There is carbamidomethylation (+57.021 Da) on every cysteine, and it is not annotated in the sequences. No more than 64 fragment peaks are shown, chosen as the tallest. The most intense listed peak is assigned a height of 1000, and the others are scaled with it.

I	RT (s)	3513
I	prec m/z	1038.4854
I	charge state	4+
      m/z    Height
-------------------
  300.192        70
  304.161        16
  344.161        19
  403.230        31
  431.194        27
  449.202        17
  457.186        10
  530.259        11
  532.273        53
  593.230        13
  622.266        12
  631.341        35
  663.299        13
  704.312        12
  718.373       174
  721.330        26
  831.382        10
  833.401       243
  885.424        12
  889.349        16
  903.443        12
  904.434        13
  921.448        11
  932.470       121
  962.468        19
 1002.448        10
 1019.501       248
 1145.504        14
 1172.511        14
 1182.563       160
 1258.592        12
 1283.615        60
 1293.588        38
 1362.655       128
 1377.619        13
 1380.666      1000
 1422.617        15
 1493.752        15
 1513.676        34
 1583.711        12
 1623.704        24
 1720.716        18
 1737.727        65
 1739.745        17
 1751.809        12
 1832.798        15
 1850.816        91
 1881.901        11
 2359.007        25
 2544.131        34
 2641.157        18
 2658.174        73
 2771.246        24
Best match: SLVFNCSLPGHDADKQLSEDESNNLPTYSVDSVEVER (prob. 99%)
Mods: only the fixed ones; Formula: C175H272N48O67S; Calculated mass: 4149.9073 Da; Explained intensity: 84%; Cleavages seen: 18 of 36; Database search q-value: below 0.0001; Precursor neutral mass: 4149.912 Da
Annotation:
m/z 1380.67: y12
m/z 1019.50: y9
m/z 833.40: y7
m/z 718.37: y6
m/z 1182.56: y10
m/z 1362.66: y12-H2O
m/z 932.47: y8
m/z 2658.17: b24
m/z 300.19: b3
m/z 1283.62: y11
m/z 532.27: y4
m/z 631.34: y5
m/z 2544.13: b23
m/z 1513.68: b14
m/z 403.23: y3
m/z 721.33: b6
m/z 2771.25: b25
m/z 2641.16: b24-NH3
m/z 449.20: internal-PTYS
m/z 304.16: y2
m/z 1493.75: y13
m/z 1377.62: b25-NH3++
m/z 593.23: internal-PGHDAD
m/z 663.30: internal-PTYSVD
m/z 1751.81: b16-H2O
m/z 903.44: b8-H2O
m/z 885.42: b16++
m/z 704.31: b6-NH3
m/z 921.45: b8

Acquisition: Taxonomy: Schistosoma mansoni. Experimental condition: material: esophageal fragment; time: adult, 45 days after mouse infection. Protease used: trypsin.